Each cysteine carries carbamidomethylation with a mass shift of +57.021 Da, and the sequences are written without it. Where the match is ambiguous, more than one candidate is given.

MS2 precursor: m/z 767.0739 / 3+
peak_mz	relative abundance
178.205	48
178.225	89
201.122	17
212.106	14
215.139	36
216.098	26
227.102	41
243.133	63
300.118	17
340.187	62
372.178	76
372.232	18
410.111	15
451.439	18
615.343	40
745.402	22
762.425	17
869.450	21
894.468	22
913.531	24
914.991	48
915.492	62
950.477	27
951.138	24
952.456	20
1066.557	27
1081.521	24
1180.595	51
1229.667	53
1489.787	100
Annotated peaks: 215.14 (a_2); 243.13 (b_2); 340.19 (internal PEL); 372.18 (b_3); 745.40 (y_12^2); 914.99 (y_15^2); 915.49 (y_15^2 M+1); 1081.52 (y_8); 1180.60 (y_9); 1489.79 (y_12)
Suggested sequence: IEEVPELPLVVEDKVEGYK[GG]
How sure: 75%
Other candidates: IEEVPELPLVVEDK[GG]VEGYK - 15%
Localization is not certain.
Source protein: Large ribosomal subunit protein uL4 (RPL4, P36578); Taxon: Homo sapiens

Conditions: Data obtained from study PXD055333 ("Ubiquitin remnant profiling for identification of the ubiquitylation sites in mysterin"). The sample analysed here came from Homo sapiens. The sample: strain: HEK293T; material: cells; genotype: mysterin wild type overexpression; extract: K-ε-GG ubiquitin remnant peptide enrichment. Digestion protease: trypsin. These are HCD spectra acquired on Orbitrap Fusion Lumos.